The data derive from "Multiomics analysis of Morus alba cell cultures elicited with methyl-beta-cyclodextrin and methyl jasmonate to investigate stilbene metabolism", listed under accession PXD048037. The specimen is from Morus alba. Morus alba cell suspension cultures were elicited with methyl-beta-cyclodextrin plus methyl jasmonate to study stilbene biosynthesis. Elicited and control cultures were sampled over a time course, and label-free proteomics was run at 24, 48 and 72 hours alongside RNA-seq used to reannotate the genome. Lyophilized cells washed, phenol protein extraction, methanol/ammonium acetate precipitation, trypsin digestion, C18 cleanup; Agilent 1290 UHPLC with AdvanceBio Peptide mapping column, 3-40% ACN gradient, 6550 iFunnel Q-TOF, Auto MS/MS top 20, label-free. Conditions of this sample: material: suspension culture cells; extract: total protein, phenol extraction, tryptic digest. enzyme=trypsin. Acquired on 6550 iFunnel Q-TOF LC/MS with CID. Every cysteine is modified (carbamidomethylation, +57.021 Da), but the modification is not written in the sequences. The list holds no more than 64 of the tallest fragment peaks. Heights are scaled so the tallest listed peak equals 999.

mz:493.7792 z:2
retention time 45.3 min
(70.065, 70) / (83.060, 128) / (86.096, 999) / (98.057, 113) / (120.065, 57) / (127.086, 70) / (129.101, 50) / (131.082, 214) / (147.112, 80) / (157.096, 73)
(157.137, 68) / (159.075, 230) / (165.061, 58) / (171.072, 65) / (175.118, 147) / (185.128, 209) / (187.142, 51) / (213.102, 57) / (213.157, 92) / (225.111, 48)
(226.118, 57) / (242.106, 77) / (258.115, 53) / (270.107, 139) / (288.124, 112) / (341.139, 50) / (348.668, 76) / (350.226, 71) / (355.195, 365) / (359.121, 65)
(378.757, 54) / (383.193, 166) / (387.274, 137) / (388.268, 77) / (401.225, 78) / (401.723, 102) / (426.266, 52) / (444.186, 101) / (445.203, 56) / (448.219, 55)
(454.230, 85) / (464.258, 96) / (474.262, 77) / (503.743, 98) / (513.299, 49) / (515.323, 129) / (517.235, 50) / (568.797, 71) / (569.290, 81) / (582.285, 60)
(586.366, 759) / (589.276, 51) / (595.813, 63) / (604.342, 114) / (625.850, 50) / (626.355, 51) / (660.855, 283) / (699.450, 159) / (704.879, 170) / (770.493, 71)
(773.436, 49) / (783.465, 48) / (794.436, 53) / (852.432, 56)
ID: ESAIAQVIR [highly likely, 90%]
PTMs: none; Theoretical neutral mass: 985.5556 Da; Explained intensity: 49%; Bond coverage: 6 of 8; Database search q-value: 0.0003; Protein: DUF642 domain-containing protein (L484_003208, W9RT32); Location: 272-280
Assigned peaks: 86.096 is Imm-L/I; 586.366 is y5; 159.075 is int(SA); 131.082 is int(SA-CO); 185.128 is int(AI); 383.193 is b4-H2O; 699.450 is y6; 175.118 is y1; 270.107 is b3-H2O; 387.274 is y3; 515.323 is y4; 288.124 is b3; 454.230 is b5-H2O; 350.226 is y6 2+; 770.493 is y7; 582.285 is b6-H2O; 794.436 is b8-H2O